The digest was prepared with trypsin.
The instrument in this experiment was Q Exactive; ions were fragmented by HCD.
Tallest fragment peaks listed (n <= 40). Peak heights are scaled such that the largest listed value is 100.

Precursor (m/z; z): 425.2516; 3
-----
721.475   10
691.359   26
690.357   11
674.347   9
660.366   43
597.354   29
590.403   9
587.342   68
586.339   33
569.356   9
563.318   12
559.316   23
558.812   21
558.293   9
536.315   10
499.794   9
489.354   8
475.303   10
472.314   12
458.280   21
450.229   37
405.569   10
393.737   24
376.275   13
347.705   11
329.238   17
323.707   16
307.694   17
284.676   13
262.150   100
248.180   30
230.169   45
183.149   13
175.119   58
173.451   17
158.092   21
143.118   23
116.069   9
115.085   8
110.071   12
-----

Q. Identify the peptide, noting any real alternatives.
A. (+229.16)-VERPISSTR
Confidence: 99%
Other contenders: none

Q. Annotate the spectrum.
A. 158.09 = y1-NH3, 175.12 = y1, 230.17 = cleaved tag, 307.69 = b3 2+, 329.24 = b1, 347.71 = b4-NH3 2+, 450.23 = y4, 458.28 = b2, 499.79 = b7 2+, 563.32 = y5, 597.35 = b3-NH3, 660.37 = y6

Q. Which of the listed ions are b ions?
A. b1, b2, b3 and b7.